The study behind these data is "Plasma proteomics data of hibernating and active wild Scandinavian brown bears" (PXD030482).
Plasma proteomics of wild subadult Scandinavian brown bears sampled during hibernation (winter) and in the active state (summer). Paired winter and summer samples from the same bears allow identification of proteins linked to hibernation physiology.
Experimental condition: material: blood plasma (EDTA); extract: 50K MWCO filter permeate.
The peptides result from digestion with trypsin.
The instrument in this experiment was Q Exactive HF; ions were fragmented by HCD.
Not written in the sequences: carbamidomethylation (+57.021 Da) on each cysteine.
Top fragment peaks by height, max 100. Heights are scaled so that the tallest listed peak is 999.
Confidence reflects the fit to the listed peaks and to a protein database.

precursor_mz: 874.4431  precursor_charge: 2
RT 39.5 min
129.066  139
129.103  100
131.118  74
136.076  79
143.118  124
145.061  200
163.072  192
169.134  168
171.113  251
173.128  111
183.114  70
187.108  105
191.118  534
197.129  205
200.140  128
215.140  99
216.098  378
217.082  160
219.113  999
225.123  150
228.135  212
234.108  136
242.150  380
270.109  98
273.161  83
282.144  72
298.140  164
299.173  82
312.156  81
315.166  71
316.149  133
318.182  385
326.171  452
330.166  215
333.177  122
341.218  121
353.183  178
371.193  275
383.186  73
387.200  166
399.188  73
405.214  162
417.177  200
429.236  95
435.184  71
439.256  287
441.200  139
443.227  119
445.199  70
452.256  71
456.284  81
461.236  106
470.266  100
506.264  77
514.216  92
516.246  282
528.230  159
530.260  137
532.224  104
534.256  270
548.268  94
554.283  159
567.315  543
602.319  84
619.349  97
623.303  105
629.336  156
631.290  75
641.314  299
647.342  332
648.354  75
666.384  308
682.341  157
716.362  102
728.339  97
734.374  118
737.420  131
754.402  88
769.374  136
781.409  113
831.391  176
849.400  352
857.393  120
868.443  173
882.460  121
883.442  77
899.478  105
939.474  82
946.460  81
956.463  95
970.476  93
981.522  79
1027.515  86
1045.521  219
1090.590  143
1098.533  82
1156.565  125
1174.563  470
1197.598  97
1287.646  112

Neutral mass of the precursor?
It is 1746.872 Da, since (m/z − 1.00728) × 2 gives that value.

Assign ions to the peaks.
* 163.072 = y2
* 234.108 = y3
* 333.177 = y4
* 461.236 = y5
* 899.478 = y9
* 219.113 = b2
* 318.182 = b3
* 405.214 = b4
* 534.256 = b5
* 647.342 = b6
* 734.374 = b7
* 849.400 = b8
* 946.460 = b9
* 1045.521 = b10
* 1174.563 = b11
* 1287.646 = b12
* 145.061 = y2-H2O
* 216.098 = y3-H2O
* 315.166 = y4-H2O
* 443.227 = y5-H2O
* 882.460 = y9-NH3
* 1197.598 = y12-NH3
* 387.200 = b4-H2O
* 516.246 = b5-H2O
* 629.336 = b6-H2O
* 716.362 = b7-H2O
* 831.391 = b8-H2O
* 1027.515 = b10-H2O
* 191.118 = a2
* 506.264 = a5
* 619.349 = a6
* 129.066 = int. AG
* 143.118 = int. VA-CO
* 169.134 = int. PV-CO
* 171.113 = int. VA
* 187.108 = int. VS
* 197.129 = int. PV
* 200.140 = int. QV-CO
* 217.082 = int. SE
* 228.135 = int. QV
* 242.150 = int. LQ
* 298.140 = int. VSE-H2O
* 299.173 = int. QVA
* 312.156 = int. DPV
* 316.149 = int. VSE
* 326.171 = int. PVE
* 330.166 = int. SEL
* 341.218 = int. LQV
* 353.183 = int. ELQ-H2O
* 371.193 = int. ELQ
* 399.188 = int. SDPV
* 429.236 = int. VSEL
* 439.256 = int. PVEL
* 441.200 = int. DPVE
* 567.315 = int. PVELQ
* 666.384 = int. PVELQV

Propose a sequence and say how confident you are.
{"AFVSELSDPVELQVAGS": "99%"}

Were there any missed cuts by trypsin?
No site was missed.

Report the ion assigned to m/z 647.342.
Identity of m/z 647.342: b6 - the first 6 residues (AFVSEL), charge 1+.

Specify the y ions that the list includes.
y2, y3, y4, y5 and y9.